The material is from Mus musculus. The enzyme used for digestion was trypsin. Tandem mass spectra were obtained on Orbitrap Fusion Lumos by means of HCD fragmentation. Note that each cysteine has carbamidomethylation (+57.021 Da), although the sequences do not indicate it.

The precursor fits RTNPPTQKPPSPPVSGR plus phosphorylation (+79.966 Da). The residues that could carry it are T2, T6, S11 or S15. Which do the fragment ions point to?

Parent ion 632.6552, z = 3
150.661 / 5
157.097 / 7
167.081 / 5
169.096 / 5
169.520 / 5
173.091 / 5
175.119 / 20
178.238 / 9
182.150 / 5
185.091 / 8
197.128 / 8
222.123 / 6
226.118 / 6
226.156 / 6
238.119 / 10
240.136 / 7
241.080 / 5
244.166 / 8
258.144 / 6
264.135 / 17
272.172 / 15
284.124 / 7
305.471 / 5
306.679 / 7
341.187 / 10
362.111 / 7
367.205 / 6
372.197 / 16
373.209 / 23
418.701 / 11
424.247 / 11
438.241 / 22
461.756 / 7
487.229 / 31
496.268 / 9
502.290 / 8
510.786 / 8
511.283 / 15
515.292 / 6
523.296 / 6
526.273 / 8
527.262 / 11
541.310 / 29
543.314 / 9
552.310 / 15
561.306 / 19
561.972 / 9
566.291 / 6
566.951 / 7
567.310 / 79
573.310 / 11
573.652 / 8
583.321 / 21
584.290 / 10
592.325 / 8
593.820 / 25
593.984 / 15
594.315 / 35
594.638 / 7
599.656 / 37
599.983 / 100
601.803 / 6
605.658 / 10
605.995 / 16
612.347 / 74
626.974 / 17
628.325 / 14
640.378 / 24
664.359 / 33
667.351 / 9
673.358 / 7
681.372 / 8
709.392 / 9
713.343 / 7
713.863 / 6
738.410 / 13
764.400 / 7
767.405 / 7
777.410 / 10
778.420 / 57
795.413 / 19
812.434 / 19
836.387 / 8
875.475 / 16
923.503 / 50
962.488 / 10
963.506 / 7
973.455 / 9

The site turns out to be S11: RTNPPTQKPPS[Phospho]PPVSGR. Agreement with y6 2+ at 306.679, y5 at 515.292 and y6 at 612.347 is found for S11 but not for S15. The modification must be on S11, not on T6, to fit y9 2+ at 487.229, b7 at 795.413 and b8 at 923.503. What is seen for y9 2+ at 487.229, b7 at 795.413 and b8 at 923.503 fits S11 and does not fit T2.

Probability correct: 99%
Annotation: 175.12 y1 +R; 515.29 y5; 612.35 y6 +P; 306.68 y6 2+; 973.46 y9 +PPS[Phospho]; 487.23 y9 2+; 372.20 b3 +RTN; 667.35 b6 +PPT; 795.41 b7 +Q; 923.50 b8 +K; 510.79 b9 2+ +P; 681.37 y7-H3PO4; 341.19 y7-H3PO4 2+; 778.42 y8-H3PO4; 875.48 y9-H3PO4; 438.24 y9-H3PO4 2+; 502.29 y10-H3PO4 2+; 777.41 b7-H2O; 593.82 b11-H3PO4 2+; 812.43 b16-H3PO4 2+; 626.97 precursor-NH3 3+; 362.11 PPS[Phospho] internal